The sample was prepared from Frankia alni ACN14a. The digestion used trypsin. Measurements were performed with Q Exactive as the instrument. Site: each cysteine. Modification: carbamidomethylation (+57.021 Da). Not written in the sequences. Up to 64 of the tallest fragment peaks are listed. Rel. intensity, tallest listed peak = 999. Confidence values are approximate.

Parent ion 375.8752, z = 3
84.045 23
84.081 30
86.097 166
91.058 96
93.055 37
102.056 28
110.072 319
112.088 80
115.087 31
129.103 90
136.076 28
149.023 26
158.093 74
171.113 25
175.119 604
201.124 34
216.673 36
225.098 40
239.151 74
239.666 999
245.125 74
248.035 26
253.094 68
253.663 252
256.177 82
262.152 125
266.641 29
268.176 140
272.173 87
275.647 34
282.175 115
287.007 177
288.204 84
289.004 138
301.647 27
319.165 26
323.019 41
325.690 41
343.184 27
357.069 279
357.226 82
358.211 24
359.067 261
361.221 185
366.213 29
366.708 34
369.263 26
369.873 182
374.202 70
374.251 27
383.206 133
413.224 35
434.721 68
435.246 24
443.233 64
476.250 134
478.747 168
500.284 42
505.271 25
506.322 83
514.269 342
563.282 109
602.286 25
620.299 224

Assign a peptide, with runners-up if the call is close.
VRLHGSDVSR - 99%

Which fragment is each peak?
86.097 Imm-L/I; 110.072 Imm-H; 112.088 Imm-R-NH3; 158.093 y1-NH3+; 175.119 y1+; 239.151 b2-NH3+; 245.125 y2-NH3+; 253.663 b4++; 256.177 b2+; 262.152 y2+; 282.175 b5++; 301.647 y6-H2O++; 325.690 b6++; 361.221 y3+; 369.263 b3+; 369.873 p-H2O+++; 374.202 b7-H2O++; 383.206 b7++; 476.250 y4+; 505.271 y9-NH3++; 506.322 b4+; 563.282 y5+; 602.286 y6-H2O+; 620.299 y6+

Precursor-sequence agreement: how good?
The error is -1.1 ppm, given a calculated m/z of 375.8756.

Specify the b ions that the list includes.
b2, b3, b4, b5, b6 and b7.

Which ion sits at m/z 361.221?
m/z 361.221 corresponds to y3+, i.e. the last 3 residues (VSR), charge 1+.

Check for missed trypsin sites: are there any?
n = 1; after R2.